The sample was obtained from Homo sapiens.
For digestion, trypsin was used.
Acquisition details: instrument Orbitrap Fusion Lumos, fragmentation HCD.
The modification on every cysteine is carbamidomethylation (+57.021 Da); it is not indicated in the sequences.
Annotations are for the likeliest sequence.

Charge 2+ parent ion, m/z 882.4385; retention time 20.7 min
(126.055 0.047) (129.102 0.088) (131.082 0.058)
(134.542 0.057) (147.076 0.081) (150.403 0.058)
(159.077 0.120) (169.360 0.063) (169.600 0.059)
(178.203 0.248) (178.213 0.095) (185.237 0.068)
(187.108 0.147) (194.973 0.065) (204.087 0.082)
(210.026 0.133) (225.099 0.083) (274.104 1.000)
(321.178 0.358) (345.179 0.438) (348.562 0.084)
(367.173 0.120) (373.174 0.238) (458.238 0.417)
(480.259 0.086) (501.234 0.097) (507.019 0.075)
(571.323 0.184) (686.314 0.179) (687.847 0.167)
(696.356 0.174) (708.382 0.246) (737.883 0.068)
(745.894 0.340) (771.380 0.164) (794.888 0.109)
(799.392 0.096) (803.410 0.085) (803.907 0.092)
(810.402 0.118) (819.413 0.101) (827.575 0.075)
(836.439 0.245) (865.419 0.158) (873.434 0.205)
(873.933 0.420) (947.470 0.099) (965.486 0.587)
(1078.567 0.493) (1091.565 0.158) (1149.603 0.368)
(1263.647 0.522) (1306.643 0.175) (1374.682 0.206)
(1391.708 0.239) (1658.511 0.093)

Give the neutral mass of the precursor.
Using (m/z − 1.00728) × 2, the mass is 1762.862 Da.

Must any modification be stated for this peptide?
The answer is no.

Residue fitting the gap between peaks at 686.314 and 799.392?
Measured gap 113.078 versus residue mass 113.084: a match to leucine or isoleucine (L/I).

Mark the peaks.
274.104 is b3, 965.486 is y8, 1263.647 is y11, 1078.567 is y9, 345.179 is a4, 873.933 is p-NH3^2, 458.238 is y4, 1149.603 is y10, 321.178 is y3, 745.894 is y13^2, 708.382 is y6, 836.439 is y7, 1391.708 is y12, 373.174 is b4, 1374.682 is y12-NH3, 873.434 is p-H2O^2, 571.323 is y5, 686.314 is b7, 1306.643 is b12, 696.356 is y12^2, 687.847 is y12-NH3^2, 159.077 is b2, 794.888 is y14-NH3^2, 819.413 is y7-NH3, 947.470 is y8-H2O, 501.234 is b5, 799.392 is b8, 803.907 is y14^2 M+1, 129.102 is y1-H2O, 803.410 is y14^2, 225.099 is int HS, 131.082 is a2

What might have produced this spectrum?
SADVQNALEQHLHSSK
Certainty: 99%
Could also be: none found

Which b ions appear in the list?
b2, b3, b4, b5, b7, b8 and b12.

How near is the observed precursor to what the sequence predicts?
With a calculated m/z of 882.4372, the error comes to +1.5 ppm.